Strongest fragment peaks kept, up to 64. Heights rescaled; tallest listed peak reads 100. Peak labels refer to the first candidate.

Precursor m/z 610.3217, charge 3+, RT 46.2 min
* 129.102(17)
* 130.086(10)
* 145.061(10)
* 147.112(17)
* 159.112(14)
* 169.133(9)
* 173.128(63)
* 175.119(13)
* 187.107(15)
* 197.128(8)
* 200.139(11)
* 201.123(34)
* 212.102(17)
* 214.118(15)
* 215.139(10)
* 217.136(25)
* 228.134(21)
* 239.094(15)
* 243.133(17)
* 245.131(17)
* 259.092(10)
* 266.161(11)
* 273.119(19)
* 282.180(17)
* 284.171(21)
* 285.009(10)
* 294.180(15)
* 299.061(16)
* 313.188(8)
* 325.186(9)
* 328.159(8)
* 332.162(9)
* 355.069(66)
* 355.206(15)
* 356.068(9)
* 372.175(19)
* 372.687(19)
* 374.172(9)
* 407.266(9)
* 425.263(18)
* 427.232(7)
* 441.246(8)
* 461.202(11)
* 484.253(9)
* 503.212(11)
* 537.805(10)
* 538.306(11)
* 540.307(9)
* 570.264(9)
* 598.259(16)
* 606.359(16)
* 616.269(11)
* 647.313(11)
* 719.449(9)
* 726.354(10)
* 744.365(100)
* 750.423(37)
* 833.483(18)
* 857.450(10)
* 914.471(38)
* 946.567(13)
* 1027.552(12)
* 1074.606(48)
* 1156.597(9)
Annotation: {"147.112": "y1 +K", "284.171": "y2 +H", "355.206": "y3 +A", "484.253": "y4 +E", "647.313": "y5 +Y", "744.365": "y6 +P", "372.687": "y6++", "857.450": "y7 +L", "914.471": "y8 +G", "1027.552": "y9 +L", "1156.597": "y10 +E", "187.107": "b2 +VS", "129.102": "y1-H2O", "130.086": "y1-NH3", "266.161": "y2-H2O", "726.354": "y6-H2O", "282.180": "b3-H2O", "159.112": "a2", "332.162": "internal SIM", "372.175": "internal LEE", "374.172": "internal MLE", "461.202": "internal PYEA", "503.212": "internal MLEE", "598.259": "internal PYEAH"}
Top candidate: VSIMLEELGLPYEAHK
Confidence in the match: confident, 99%
Alternative assignments: n/a
Modifications: none; Elemental formula: C83H133N19O25S; Calculated monoisotopic mass: 1827.9441 Da; Error: -0.4 ppm; Cleavages seen: 11 of 15; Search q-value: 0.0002; Order not fixed by the main ion series: V1-S2, I3-E6

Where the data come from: Peptides were generated by digestion with trypsin. Acquisition was done on Q Exactive.